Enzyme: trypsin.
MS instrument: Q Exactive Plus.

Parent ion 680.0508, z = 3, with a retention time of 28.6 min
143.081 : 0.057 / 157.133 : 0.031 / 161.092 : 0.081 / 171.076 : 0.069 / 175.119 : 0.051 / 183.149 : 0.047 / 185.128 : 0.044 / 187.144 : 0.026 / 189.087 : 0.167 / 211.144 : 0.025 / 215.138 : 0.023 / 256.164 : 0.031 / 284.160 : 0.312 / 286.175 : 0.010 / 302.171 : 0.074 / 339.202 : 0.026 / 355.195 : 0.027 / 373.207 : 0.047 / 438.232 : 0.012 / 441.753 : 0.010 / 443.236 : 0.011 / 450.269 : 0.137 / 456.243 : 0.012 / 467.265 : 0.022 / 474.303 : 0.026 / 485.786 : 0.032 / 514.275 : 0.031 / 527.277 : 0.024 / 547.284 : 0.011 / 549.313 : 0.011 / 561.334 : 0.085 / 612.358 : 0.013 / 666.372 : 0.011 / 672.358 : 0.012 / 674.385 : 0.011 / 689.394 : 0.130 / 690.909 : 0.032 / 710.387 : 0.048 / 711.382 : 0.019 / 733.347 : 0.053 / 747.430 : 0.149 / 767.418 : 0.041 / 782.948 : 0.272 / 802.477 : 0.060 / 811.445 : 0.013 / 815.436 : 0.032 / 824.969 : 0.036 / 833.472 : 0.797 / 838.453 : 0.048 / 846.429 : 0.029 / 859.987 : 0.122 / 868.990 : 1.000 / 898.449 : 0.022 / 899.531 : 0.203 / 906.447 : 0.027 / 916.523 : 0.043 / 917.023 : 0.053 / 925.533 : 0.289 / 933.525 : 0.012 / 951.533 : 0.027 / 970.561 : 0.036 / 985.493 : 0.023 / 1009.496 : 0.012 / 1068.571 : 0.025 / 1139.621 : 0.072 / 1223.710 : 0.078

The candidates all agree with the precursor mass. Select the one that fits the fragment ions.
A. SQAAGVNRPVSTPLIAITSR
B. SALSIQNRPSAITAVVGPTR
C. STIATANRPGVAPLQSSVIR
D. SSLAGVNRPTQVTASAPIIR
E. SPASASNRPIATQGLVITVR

Option: C; peptide: STIATANRPGVAPLQSSVIR. Counting the matched b and y ions gives 1 for A, 2 for B, 22 for C, 1 for D and 1 for E.

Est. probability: 99%
Annotated peaks: 157.133 -> int. IA-28 | 161.092 -> a(2) | 171.076 -> b(2)-18 | 175.119 -> y(1) | 183.149 -> int. PL-28 | 185.128 -> int. IA | 187.144 -> int. TI-28 | 189.087 -> b(2) | 211.144 -> int. PL | 215.138 -> int. TI | 284.160 -> b(3)-18 | 286.175 -> int. TIA | 302.171 -> b(3) | 339.202 -> int. PLQ | 355.195 -> b(4)-18 | 373.207 -> b(4) | 441.753 -> y(8)-17^2 | 443.236 -> int. TANR | 450.269 -> y(8)^2 | 456.243 -> b(5)-18 | 474.303 -> y(4) | 485.786 -> y(9)^2 | 527.277 -> b(6)-18 | 561.334 -> y(5) | 612.358 -> y(12)^2 | 666.372 -> b(14)-18^2 | 689.394 -> y(6) | 747.430 -> y(14)^2 | 782.948 -> y(15)^2 | 802.477 -> y(7) | 815.436 -> b(8) | 833.472 -> y(16)^2 | 859.987 -> y(17)-18^2 | 868.990 -> y(17)^2 | 899.531 -> y(8) | 916.523 -> y(18)-18^2 | 917.023 -> y(18)-17^2 | 925.533 -> y(18)^2 | 970.561 -> y(9) | 1068.571 -> b(11) | 1139.621 -> b(12) | 1223.710 -> y(12)